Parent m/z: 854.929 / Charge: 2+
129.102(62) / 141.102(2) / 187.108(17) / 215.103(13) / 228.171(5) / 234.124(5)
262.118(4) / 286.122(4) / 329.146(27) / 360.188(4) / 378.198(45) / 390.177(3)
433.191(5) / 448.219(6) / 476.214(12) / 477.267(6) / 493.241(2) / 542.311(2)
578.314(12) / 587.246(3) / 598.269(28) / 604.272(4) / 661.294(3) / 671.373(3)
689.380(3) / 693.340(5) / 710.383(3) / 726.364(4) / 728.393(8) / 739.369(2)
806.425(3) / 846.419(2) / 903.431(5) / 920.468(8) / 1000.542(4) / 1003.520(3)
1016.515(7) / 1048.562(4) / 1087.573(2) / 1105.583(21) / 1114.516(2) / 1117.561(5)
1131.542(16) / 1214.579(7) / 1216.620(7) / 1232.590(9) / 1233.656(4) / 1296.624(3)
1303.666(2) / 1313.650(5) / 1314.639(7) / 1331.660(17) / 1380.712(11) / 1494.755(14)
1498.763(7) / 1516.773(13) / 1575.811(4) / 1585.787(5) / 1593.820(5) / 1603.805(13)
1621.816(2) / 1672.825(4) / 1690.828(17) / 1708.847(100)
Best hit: DVNFQGKNLDTVKGSS [0.99]
Formula: C72H117N21O27; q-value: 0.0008; Source protein: Plexin-B2 (PLXNB2, O15031); Protein positions: 684-699; Measured neutral mass: 1707.843 Da; Order not shown by the fragments: K13-G14
Annotation:
187.108 → a2+
215.103 → b2+
228.171 → int. VK
234.124 → int. NF-CO
262.118 → int. NF
329.146 → b3+
360.188 → y4-H2O+
378.198 → y4+
390.177 → int. NFQ
448.219 → a4+
476.214 → b4+
477.267 → y5+
578.314 → y6+
587.246 → b5-NH3+
604.272 → b5+
661.294 → b6+
693.340 → y7+
739.369 → y14-NH3++
806.425 → y8+
846.419 → parent-NH3++
903.431 → b8+
920.468 → y9+
1016.515 → b9+
1048.562 → y10+
1087.573 → y11-H2O+
1105.583 → y11+
1114.516 → b10-NH3+
1131.542 → b10+
1214.579 → b11-H2O+
1216.620 → y12-NH3+
1232.590 → b11+
1303.666 → a12+
1313.650 → b12-H2O+
1314.639 → b12-NH3+
1331.660 → b12+
1380.712 → y13+
1494.755 → y14+
1498.763 → b14-H2O+
1516.773 → b14+
1575.811 → y15-H2O+
1585.787 → b15-H2O+
1593.820 → y15+
1603.805 → b15+
1708.847 → parent+

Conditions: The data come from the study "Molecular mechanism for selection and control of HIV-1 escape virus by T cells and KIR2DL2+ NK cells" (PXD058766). Species listed for the study: Homo sapiens and Human immunodeficiency virus 1. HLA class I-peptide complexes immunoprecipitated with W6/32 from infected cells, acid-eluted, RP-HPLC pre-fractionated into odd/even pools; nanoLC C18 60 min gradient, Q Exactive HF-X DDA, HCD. Sample conditions: strain: CD4.221-C*12:02; material: B lymphoblastoid cells; treatment: HIV-1 NL4-3 PolV472A infection; genotype: virus Pol V472A mutant; time: 3 days post infection; extract: HLA class I peptides (W6/32 immunoprecipitation); fraction: odd fraction pool. Data were acquired on peptides that had not been treated with a protease.